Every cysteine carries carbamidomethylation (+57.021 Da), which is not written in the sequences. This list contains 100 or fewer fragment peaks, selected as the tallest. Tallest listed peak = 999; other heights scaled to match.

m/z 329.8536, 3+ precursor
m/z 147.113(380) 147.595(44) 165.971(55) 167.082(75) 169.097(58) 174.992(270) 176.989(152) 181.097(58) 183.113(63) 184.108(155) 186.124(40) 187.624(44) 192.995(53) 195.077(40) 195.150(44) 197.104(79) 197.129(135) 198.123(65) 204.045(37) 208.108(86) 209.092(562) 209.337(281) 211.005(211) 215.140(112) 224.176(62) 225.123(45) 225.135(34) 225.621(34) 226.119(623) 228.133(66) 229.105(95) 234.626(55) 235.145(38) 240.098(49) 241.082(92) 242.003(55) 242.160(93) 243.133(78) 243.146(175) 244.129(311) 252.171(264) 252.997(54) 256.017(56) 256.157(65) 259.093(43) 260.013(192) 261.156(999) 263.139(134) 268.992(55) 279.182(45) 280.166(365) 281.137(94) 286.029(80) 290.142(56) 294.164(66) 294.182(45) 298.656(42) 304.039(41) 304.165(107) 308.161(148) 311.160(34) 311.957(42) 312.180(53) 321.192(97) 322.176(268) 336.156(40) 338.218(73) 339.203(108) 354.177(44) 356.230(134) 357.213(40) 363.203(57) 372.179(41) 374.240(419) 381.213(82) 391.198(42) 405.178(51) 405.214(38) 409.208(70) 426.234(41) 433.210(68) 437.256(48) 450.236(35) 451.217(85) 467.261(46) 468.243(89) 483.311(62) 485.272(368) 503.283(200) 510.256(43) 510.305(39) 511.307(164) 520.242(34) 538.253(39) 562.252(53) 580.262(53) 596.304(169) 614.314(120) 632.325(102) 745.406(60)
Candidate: NKLEELNK [99%]
Molecular formula: C42H74N12O15
Precursor mass error: -0.7 ppm
Explained intensity: 40%
Bond coverage: 7 of 7
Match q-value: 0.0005
Protein's organism: Mus musculus
Observed mass: 986.539 Da
Interpreted peaks: 147.11 y1 | 187.62 y3^2 | 225.14 b2-H2O | 226.12 b2-NH3 | 234.63 b4-NH3^2 | 243.15 b2 | 244.13 y2-NH3 | 261.16 y2 | 298.66 b5-H2O^2 | 338.22 b3-H2O | 339.20 b3-NH3 | 356.23 b3 | 357.21 y3-NH3 | 372.18 internal LEE | 374.24 y3 | 437.26 y7^2 | 467.26 b4-H2O | 468.24 b4-NH3 | 485.27 b4 | 503.28 y4 | 596.30 b5-H2O | 614.31 b5 | 632.33 y5 | 745.41 y6

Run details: The material is from Mus musculus. Conditions of this sample: material: cerebrospinal fluid. Enzyme: trypsin. Instrument: Q Exactive HF; fragmentation: HCD.